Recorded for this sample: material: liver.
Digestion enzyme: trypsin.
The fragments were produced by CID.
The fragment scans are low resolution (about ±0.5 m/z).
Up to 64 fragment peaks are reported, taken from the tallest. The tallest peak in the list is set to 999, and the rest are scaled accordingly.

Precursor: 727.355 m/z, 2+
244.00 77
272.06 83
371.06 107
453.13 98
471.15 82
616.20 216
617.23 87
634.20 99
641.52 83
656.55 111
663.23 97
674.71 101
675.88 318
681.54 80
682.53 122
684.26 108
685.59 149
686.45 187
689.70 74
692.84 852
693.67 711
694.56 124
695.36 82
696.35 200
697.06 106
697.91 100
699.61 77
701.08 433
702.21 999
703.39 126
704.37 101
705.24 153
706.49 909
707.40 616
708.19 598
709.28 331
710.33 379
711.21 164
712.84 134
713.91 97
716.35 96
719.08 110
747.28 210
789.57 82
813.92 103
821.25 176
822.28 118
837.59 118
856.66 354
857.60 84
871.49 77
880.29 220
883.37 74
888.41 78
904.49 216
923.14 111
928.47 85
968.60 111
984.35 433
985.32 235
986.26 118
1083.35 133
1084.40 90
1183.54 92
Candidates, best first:
1) [Carbamidomethyl]-DVVVSYYNFYK (prob. 20%)
2) D[Carbamidomethyl]VVVSYYNFYK (prob. 15%)
The fragments leave the site open.
Fragment matches under the best match:
| m/z | ion |
|---|---|
| 244.00 | a2 |
| 272.06 | b2 |
| 371.06 | b3 |
| 641.52 | y10(2+) |
| 880.29 | y6-NH3 |
| 883.37 | b7 |
| 984.35 | y7 |
| 985.32 | y7+i |
| 1083.35 | y8 |
| 1084.40 | y8+i |